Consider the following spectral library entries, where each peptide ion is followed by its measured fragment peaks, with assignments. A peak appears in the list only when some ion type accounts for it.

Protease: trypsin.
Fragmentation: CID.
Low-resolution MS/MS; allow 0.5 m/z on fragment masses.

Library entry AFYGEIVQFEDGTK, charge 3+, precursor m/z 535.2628
<pre>
mz 348.72 | height 14 | label y6++
mz 390.61 | height 29 | label b7++
mz 403.81 | height 24 | label y7-H2O++
mz 412.79 | height 42 | label y7++
mz 454.85 | height 20 | label b8++
mz 462.39 | height 23 | label y8++
mz 519.00 | height 17 | label y9++
mz 549.24 | height 22 | label y5
mz 568.21 | height 18 | label b5
mz 611.99 | height 14 | label y11++
mz 681.35 | height 63 | label b6
mz 682.34 | height 19 | label b6 M+1
mz 693.54 | height 100 | label y12++
mz 696.30 | height 75 | label y6
mz 697.34 | height 17 | label y6 M+1
mz 729.19 | height 7 | label b13++
mz 780.35 | height 36 | label b7
mz 781.42 | height 11 | label b7 M+1
mz 824.42 | height 47 | label y7
mz 825.38 | height 16 | label y7 M+1
mz 908.40 | height 13 | label b8
</pre>
Probability: 90%

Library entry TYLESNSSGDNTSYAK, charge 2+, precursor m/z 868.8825
<pre>
mz 378.18 | height 14 | label b3
mz 468.25 | height 15 | label y4
mz 507.24 | height 14 | label b4
mz 594.37 | height 16 | label b5
mz 683.38 | height 18 | label y6
mz 728.00 | height 60 | label y14-H2O++
mz 736.96 | height 100 | label y14++
mz 778.44 | height 14 | label b7-NH3
mz 795.35 | height 17 | label b7
mz 796.38 | height 11 | label b7 M+1
mz 855.45 | height 55 | label y8
mz 856.35 | height 32 | label y8 M+1
mz 942.45 | height 76 | label y9
mz 943.50 | height 24 | label y9 M+1
mz 1029.51 | height 67 | label y10
mz 1030.62 | height 18 | label y10 M+1
mz 1054.42 | height 12 | label b10
mz 1143.51 | height 47 | label y11
mz 1144.59 | height 15 | label y11 M+1
mz 1230.59 | height 85 | label y12
mz 1231.58 | height 30 | label y12 M+1
mz 1269.61 | height 12 | label b12
mz 1359.62 | height 32 | label y13
mz 1360.60 | height 14 | label y13 M+1
mz 1472.71 | height 14 | label y14
mz 1502.71 | height 12 | label b14-NH3
</pre>
Probability: 99%

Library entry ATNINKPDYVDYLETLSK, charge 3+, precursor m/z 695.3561
<pre>
mz 448.26 | height 19 | label y4
mz 577.41 | height 41 | label y5
mz 578.41 | height 17 | label y5 M+1
mz 616.06 | height 36 | label y10++
mz 842.91 | height 49 | label y14++
mz 853.46 | height 41 | label y7
mz 899.66 | height 33 | label y15++
mz 917.24 | height 24 | label b16-H2O++
mz 926.14 | height 45 | label b16++
mz 947.76 | height 18 | label y16-H2O++
mz 956.74 | height 100 | label y16++
mz 968.48 | height 81 | label y8
mz 1017.53 | height 20 | label b9
</pre>
Probability: 99%

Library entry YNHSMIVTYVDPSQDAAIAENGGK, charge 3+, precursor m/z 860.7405
<pre>
mz 375.22 | height 12 | label y4
mz 504.28 | height 20 | label y5
mz 555.25 | height 15 | label b9++
mz 575.23 | height 62 | label y6
mz 604.92 | height 19 | label b10++
mz 629.29 | height 63 | label y13++
mz 662.46 | height 32 | label b11++
mz 686.94 | height 43 | label y14++
mz 688.39 | height 24 | label y7
mz 736.42 | height 9 | label y15++
mz 759.32 | height 17 | label y8
mz 818.20 | height 21 | label y16++ or b14++
mz 830.31 | height 12 | label y9
mz 845.41 | height 13 | label b7
mz 854.77 | height 23 | label precursor-H2O+++
mz 911.52 | height 19 | label b16++
mz 937.92 | height 11 | label b17-H2O++
mz 945.20 | height 9 | label y10
mz 946.68 | height 40 | label b17++ or b8
mz 1003.59 | height 100 | label b18++
mz 1038.85 | height 26 | label b19++
mz 1103.44 | height 20 | label b20++
mz 1160.29 | height 14 | label b21++ or y12
mz 1208.53 | height 21 | label b10
mz 1257.38 | height 31 | label y13
mz 1258.51 | height 12 | label y13 M+1
mz 1323.46 | height 41 | label b11
mz 1324.48 | height 13 | label b11 M+1
mz 1372.50 | height 30 | label y14
mz 1373.58 | height 11 | label y14 M+1
</pre>
Probability: 99%